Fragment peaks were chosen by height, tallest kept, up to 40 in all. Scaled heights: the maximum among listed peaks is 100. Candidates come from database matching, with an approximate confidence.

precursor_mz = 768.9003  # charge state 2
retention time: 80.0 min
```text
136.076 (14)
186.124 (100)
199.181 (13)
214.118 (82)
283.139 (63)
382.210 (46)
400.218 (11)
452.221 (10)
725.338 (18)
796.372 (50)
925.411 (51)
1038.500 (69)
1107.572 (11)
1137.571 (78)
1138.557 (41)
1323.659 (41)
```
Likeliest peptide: NVSVVIEAAAMNYR
Confidence: very likely
Not ruled out: nothing close
Theoretical neutral mass: 1535.7766 Da; Precursor error: +6.1 ppm; Intensity explained: 91%; Measured neutral mass: 1535.786 Da
Fragment assignments: y3 = 452.221, y6 = 725.338, y7 = 796.372, y8 = 925.411, y9 = 1038.500, y10 = 1137.571, y12 = 1323.659, b2 = 214.118, b4 = 400.218, b3-H2O = 283.139, b4-H2O = 382.210, a2 = 186.124, imm. Y = 136.076

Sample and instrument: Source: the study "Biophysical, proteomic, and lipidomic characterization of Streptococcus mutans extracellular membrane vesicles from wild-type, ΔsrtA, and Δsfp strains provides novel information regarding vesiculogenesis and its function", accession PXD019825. Origin (species): Streptococcus mutans serotype C. Experimental condition: material: cytoplasmic membrane; medium: Terleckyj defined medium; genotype: sfp deletion. The digest was prepared with trypsin. The peptides were measured on Q Exactive HF.